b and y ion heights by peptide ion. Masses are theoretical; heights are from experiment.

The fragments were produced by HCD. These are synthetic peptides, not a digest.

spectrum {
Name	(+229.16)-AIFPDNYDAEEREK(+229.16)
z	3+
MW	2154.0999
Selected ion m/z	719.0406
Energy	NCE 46
peak_mz	Relative intensity	Ion
301.207	100	b1
331.213	4	y3 2+
376.276	20	y1
395.735	7	y4 2+
414.291	57	b2
495.775	10	y6 2+
505.318	16	y2
561.360	31	b3
661.419	3	y3
691.841	2	y9 2+
773.440	12	b5
790.462	4	y4
797.881	1	y11 2+
887.482	3	b6
990.542	5	y6
1105.569	1	y7
1382.675	1	y9
}

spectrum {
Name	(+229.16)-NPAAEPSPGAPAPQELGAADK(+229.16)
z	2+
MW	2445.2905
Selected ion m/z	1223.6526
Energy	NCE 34
peak_mz	Relative intensity	Ion
344.213	54	b1
376.276	49	y1
441.266	6	b2
491.303	11	y2
512.303	24	b3
562.340	12	y3
583.340	37	b4
633.377	7	y4
663.367	4	y11 2+
690.398	23	y5
712.383	100	b5
775.922	14	y14 2+
803.482	13	y6
809.435	6	b6
867.965	17	y16 2+
896.468	25	b7
932.525	9	y7
1050.542	6	b9
1052.050	9	y20 2+
1060.584	2	y8
1121.579	23	b10
1157.636	39	y9
1228.673	4	y10
1289.669	10	b12
1325.726	41	y11
1396.763	4	y12
1453.785	3	y13
1550.838	17	y14
1637.870	2	y15
1734.922	11	y16
}

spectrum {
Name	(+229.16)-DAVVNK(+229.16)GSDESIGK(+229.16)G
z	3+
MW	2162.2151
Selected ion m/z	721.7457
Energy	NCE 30
peak_mz	Relative intensity	Ion
345.197	46	b1
416.234	13	b2
490.319	29	y3
515.303	18	b3
543.340	14	b6 2+
571.850	14	b7 2+
614.371	9	b4
615.366	12	b8 2+
672.880	100	b9 2+
718.411	14	y10 2+
737.401	28	b10 2+
775.433	18	y11 2+
780.917	20	b11 2+
819.477	42	y6
824.967	25	y12 2+
837.459	12	b12 2+
874.501	17	y13 2+
910.020	31	y14 2+
1078.558	12	y9
}